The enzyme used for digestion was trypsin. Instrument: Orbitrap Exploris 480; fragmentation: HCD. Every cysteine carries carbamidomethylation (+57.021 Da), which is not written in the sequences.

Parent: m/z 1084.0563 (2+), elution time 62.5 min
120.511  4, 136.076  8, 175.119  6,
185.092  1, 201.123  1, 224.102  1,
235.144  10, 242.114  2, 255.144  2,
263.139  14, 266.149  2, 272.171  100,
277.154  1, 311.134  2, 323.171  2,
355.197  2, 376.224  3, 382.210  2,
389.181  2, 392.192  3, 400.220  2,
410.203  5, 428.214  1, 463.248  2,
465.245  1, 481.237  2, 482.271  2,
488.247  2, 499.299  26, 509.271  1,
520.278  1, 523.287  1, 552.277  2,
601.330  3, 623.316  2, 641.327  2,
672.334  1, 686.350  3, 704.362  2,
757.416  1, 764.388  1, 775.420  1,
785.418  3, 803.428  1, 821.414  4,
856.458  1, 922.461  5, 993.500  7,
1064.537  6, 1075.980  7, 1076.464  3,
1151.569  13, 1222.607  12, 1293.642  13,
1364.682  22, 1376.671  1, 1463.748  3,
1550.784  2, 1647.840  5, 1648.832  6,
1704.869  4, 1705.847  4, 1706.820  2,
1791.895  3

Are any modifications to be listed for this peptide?
No, none to report.

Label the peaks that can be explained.
y1+ +R: 175.12
y2+ +P: 272.17
y4+ +TD: 488.25
y5+ +I: 601.33
y6+ +Y: 764.39
y7+ +G: 821.41
y8+ +T: 922.46
y9+ +A: 993.50
y10+ +A: 1064.54
y11+ +S: 1151.57
y12+ +A: 1222.61
y13+ +A: 1293.64
y14+ +A: 1364.68
y15+ +V: 1463.75
y16+ +S: 1550.78
y17+ +P: 1647.84
y18+ +G: 1704.87
y19+ +S: 1791.90
b2+ +VY: 263.14
b3+ +L: 376.22
b5+ +SG: 520.28
b7+ +PS: 704.36
b8+ +V: 803.43
y2-NH3+: 255.14
b7-H2O+: 686.35
b8-H2O+: 785.42
b9-H2O+: 856.46
a2+: 235.14
internal-PS: 185.09
internal-LS: 201.12
internal-SGP-H2O: 224.10
internal-SGP: 242.11
internal-YL: 277.15
internal-LSGP: 355.20
Imm-Y: 136.08
y17+ iso1: 1648.83

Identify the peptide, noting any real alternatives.
VYLSGPSVAAASAATGYITDPR, probability 99%

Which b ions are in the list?
b2, b3, b5, b7 and b8.

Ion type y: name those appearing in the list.
y1, y2, y4, y5, y6, y7, y8, y9, y10, y11, y12, y13, y14, y15, y16, y17, y18 and y19.